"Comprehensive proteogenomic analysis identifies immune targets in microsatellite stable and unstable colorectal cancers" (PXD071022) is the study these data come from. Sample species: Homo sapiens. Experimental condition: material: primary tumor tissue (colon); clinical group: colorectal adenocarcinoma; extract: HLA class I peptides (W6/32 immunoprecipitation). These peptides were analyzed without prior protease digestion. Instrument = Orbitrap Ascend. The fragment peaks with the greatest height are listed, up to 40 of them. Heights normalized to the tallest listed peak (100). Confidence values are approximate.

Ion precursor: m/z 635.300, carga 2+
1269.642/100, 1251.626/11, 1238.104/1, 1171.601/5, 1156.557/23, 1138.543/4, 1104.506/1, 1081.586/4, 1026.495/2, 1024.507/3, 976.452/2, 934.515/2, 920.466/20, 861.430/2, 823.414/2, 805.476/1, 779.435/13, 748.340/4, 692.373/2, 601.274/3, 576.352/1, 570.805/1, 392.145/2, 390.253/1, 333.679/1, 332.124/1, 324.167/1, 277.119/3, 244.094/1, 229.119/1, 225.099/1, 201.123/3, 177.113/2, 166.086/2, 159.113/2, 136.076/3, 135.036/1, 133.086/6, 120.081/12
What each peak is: y1 +F 166.09; b2 +SH 225.10; b3 +V 324.17; b5 +NY 601.27; b6 +F 748.34; b7 +L 861.43; b8 +D 976.45; b9 +Q 1104.51; y2-NH3 277.12; y3-NH3 392.15; imm. F 120.08; imm. Y 136.08
Likeliest peptide: SHVNYFLDQF
ID confidence: probable
Cleavages seen: 7 of 9
Neutral mass: 1268.585 Da
Residues whose order the peaks leave open: S1-H2, N4-Y5